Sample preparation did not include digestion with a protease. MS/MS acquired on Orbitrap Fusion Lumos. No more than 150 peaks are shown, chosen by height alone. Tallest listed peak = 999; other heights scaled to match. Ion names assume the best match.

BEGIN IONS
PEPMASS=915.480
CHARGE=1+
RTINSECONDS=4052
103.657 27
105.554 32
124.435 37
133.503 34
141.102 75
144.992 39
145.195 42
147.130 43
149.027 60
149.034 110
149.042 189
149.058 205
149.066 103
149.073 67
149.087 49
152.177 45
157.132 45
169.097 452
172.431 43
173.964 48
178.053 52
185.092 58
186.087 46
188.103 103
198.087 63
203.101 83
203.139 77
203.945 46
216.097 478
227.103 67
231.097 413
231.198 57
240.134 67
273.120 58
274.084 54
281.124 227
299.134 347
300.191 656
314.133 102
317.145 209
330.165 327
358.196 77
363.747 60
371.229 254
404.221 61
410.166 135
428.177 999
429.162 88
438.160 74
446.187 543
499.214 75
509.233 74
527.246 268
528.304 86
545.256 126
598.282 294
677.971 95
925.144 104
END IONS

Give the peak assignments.
y2 +AL 203.139, y3 +P 300.191, y4 +A 371.229, b2 +NT 216.097, b3 +T 317.145, b4 +E 446.187, b5 +V 545.256, b4-H2O 428.177, b4-NH3 429.162, b5-H2O 527.246, b6-H2O 598.282, a2 188.103, int. AP-CO 141.102, int. AP 169.097, int. TT-H2O 185.092, int. TT 203.101, int. TE 231.097, int. APA 240.134, int. TEV 330.165

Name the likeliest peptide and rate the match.
  NTTEVAPAL: 0.99

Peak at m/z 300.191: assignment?
m/z 300.191 is assigned as y3, that is, the last 3 residues (PAL), charge 1+.